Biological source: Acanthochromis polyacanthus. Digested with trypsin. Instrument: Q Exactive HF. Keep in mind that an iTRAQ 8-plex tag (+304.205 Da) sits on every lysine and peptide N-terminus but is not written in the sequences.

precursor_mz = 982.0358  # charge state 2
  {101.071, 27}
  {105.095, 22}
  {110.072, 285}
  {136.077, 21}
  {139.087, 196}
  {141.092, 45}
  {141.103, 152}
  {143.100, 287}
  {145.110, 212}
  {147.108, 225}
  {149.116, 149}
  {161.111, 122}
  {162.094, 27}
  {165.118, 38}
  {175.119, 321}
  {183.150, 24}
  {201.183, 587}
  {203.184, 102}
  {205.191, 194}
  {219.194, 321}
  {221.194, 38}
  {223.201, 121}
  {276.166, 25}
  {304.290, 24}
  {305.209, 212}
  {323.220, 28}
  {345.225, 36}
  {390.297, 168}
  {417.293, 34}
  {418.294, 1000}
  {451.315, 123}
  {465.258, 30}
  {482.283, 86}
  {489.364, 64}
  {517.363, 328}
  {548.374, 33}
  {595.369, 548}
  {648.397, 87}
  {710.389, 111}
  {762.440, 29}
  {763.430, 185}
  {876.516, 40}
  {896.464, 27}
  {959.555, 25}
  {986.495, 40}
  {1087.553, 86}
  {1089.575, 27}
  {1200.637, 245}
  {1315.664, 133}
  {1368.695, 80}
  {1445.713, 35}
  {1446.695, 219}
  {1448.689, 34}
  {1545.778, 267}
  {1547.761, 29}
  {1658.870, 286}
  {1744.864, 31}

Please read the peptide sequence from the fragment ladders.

The precursor m/z of 982.0358 at charge 2+ translates to a neutral mass of 1962.057 Da.

y fragments, read from the C-terminus, starting with one water and one proton (19.018):
y1 175.119: +156.101 = R
y3 345.225: +170.106 = a gap, perhaps A + V, or G + L/I
y4 482.283: +137.058 = H
y5 595.369: +113.086 = L/I
y6 710.389: +115.020 = D
y8 986.495: +276.106 = a gap, perhaps E + F
y9 1087.553: +101.058 = T
y10 1200.637: +113.084 = L/I
y11 1315.664: +115.027 = perhaps D
y12 1446.695: +131.031 = M
y13 1545.778: +99.083 = V
MH+ exceeds the last y ion by 417.29, corresponding to L/I with the terminal +304.21

b fragments, read from the N-terminus, starting with one proton (1.007):
b1 418.294: +417.287 = L/I with the terminal +304.21
b2 517.363: +99.069 = V
b3 648.397: +131.034 = M
b4 763.430: +115.033 = perhaps D
b5 876.516: +113.086 = L/I
b? 1368.695: +492.179 = a stretch of undetermined residues

From these steps alone: LVM{115.033}LT{276.106}DLH{170.106}R. Each L may be isoleucine.

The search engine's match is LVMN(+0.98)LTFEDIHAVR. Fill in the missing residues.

- N(+0.98): calculated 115.027, observed 115.033
- FE: calculated 276.111, observed 276.106
- AV: calculated 170.106, observed 170.106
The whole peptide comes to 1962.055 Da, against 1962.057 measured.

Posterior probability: 0.99
Peak identities: b1 at 418.294, y5 at 595.369, b2 at 517.363, y1 at 175.119, imm(H) at 110.072, y13 at 1545.778, y10 at 1200.637, y12 at 1446.695, b4 at 763.430, a1 at 390.297, y11 at 1315.664, y6 at 710.389, b3 at 648.397, y4 at 482.283, y9 at 1087.553, b9 at 1368.695, a2 at 489.364, y8 at 986.495, b5 at 876.516, y3 at 345.225, y4-NH3 at 465.258, b6-H2O at 959.555